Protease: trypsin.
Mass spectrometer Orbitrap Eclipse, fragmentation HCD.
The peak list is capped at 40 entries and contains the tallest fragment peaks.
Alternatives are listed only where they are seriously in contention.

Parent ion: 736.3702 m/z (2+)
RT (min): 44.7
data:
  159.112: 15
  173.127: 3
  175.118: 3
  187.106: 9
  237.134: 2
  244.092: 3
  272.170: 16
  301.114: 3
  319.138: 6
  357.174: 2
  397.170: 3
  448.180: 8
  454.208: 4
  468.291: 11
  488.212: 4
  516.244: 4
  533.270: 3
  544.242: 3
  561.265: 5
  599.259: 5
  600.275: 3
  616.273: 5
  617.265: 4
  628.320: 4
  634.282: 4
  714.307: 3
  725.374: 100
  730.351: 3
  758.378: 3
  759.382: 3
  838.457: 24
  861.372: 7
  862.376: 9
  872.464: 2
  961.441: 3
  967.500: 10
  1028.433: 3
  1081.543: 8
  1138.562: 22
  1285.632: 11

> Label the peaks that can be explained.
| m/z | ion |
|---|---|
| 175.118 | y1 |
| 272.170 | y2 |
| 468.291 | y4 |
| 628.320 | y5 |
| 725.374 | y6 |
| 838.457 | y7 |
| 967.500 | y8 |
| 1081.543 | y9 |
| 1138.562 | y10 |
| 1285.632 | y11 |
| 187.106 | b2 |
| 634.282 | b6 |
| 488.212 | b5-NH3 |
| 616.273 | b6-H2O |
| 159.112 | a2 |
| 244.092 | internal NE |
| 301.114 | internal GNE |
| 319.138 | internal FGN |
| 357.174 | internal NEL |
| 448.180 | internal FGNE |
| 454.208 | internal PC(+57.02)PV |

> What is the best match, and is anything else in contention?
1) SVFGNELPC(+57.02)PVPR - 0.99